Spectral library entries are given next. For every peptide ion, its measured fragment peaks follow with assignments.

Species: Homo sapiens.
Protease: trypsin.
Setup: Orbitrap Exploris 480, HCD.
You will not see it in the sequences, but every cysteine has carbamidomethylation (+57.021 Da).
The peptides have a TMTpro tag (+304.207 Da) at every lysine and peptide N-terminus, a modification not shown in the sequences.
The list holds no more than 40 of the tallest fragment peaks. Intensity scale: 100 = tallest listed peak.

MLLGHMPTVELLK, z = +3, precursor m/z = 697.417
110.07(100) [imm H] 120.08(8) 152.06(9) 155.08(7) 167.09(11) 171.08(37)
171.11(7) [int(LG)] 181.10(11) [int(PT-H2O)] 199.11(8) [int(PT)] 212.10(12) 230.17(21) 280.17(7)
305.21(12) [cleaved tag] 414.76(20) 427.22(10) [int(PTVE)] 428.75(24) [b5^2] 434.26(8) 436.25(17) [b1]
451.32(45) [y1] 494.27(6) [b6^2] 538.35(14) 549.34(22) [b2] 564.40(24) [y2] 578.99(11)
609.39(6) 659.37(6) 662.42(21) [b3] 676.38(7) 677.49(13) [y3] 719.44(72) [b4]
805.43(9) 806.53(10) [y4] 828.51(12) [a5] 831.93(8) 856.50(18) [b5] 903.43(8)
924.47(6) 938.95(6) 987.54(6) [b6] 1103.70(7) [y7]
Estimated confidence: 0.99